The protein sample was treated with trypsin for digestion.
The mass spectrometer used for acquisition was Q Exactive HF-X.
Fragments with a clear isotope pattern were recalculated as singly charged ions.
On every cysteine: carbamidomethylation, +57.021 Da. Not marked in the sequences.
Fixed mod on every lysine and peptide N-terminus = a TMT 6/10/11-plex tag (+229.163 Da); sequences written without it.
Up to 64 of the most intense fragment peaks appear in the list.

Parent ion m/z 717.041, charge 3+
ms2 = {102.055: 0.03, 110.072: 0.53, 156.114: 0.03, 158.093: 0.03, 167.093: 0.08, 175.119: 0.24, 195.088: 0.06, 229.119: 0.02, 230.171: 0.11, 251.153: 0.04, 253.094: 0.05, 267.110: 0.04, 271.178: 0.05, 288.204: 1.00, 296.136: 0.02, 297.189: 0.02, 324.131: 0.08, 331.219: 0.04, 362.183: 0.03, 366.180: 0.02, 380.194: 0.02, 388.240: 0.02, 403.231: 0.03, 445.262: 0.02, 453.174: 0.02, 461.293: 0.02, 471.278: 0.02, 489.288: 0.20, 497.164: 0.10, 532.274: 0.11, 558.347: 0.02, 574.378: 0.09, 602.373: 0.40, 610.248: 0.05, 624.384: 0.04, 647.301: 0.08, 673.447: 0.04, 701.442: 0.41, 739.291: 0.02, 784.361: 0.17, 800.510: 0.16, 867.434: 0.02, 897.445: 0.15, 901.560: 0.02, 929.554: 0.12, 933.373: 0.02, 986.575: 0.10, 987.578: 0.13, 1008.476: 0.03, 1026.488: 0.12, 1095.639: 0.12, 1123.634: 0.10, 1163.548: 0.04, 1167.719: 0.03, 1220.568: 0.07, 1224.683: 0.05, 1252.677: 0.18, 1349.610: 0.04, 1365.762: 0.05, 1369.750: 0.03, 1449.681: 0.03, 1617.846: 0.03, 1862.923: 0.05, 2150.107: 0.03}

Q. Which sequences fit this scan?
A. TGTIVVEGHELHDEDIR, almost certain

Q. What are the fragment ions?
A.
mz,ion
102.055,E immonium
110.072,H immonium
158.093,y1-NH3
167.093,int. GH-CO
175.119,y1
195.088,int. GH
229.119,int. VE
230.171,intact tag
251.153,int. LH
253.094,int. HD
267.110,int. HE
271.178,y2-NH3
288.204,y2
324.131,int. EGH
331.219,b1
362.183,int. HEL-H2O
366.180,int. LHD
380.194,int. HEL
388.240,b2
403.231,y3
453.174,int. EGHE
461.293,a3
471.278,b3-H2O
489.288,b3
497.164,int. HDED
532.274,y4
574.378,a4
602.373,b4
647.301,y5
673.447,a5
701.442,b5
784.361,y6
800.510,b6
897.445,y7
901.560,a7
929.554,b7
986.575,b8
1008.476,y8-H2O
1026.488,y8
1095.639,a9
1123.634,b9
1163.548,y9
1220.568,y10
1224.683,a10
1252.677,b10
1349.610,y11
1365.762,b11
1617.846,b13

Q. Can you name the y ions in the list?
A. y1, y2, y3, y4, y5, y6, y7, y8, y9, y10 and y11.

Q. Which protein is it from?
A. Isoleucine--tRNA ligase, cytoplasmic (IARS1, P41252), residues 930 to 946.

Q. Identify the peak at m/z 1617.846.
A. m/z 1617.846: b13, the first 13 residues (TGTIVVEGHELHD), charge 1+.